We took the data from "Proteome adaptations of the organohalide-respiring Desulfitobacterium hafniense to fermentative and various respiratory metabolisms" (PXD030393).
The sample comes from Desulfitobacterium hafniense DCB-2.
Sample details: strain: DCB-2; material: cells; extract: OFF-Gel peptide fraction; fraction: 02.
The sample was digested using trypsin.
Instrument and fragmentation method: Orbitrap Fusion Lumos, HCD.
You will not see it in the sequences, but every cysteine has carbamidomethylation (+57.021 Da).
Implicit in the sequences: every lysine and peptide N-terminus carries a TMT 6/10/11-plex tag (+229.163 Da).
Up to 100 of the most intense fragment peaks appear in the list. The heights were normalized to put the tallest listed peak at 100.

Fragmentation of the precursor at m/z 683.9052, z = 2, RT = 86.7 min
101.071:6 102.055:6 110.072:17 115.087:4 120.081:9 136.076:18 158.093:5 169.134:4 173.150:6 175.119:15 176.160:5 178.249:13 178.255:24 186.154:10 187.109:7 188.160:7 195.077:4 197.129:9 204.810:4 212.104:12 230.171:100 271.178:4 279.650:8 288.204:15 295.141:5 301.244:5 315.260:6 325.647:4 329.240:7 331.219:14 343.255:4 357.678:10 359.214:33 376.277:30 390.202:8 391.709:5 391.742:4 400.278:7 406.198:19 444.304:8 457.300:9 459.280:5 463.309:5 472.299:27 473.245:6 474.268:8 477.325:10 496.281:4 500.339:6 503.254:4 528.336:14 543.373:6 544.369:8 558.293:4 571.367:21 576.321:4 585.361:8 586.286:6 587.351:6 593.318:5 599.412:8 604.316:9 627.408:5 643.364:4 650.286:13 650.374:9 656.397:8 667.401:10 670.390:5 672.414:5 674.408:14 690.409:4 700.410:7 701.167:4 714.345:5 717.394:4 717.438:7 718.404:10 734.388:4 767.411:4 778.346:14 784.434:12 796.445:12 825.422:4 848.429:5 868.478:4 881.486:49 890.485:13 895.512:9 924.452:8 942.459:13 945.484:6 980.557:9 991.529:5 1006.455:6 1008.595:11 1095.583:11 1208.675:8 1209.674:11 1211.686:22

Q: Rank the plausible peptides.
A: ELVEW[+3.9949]TK, high, 90%

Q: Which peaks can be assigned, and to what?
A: 376.28 (y1), 477.33 (y2), 667.40 (y3), 796.45 (y4), 895.51 (y5), 1008.60 (y6), 359.21 (b1), 472.30 (b2), 571.37 (b3), 700.41 (b4), 890.49 (b5), 991.53 (b6), 650.37 (y3-NH3), 331.22 (a1), 444.30 (a2), 543.37 (a3), 672.41 (a4), 102.06 (E immonium), 230.17 (whole tag)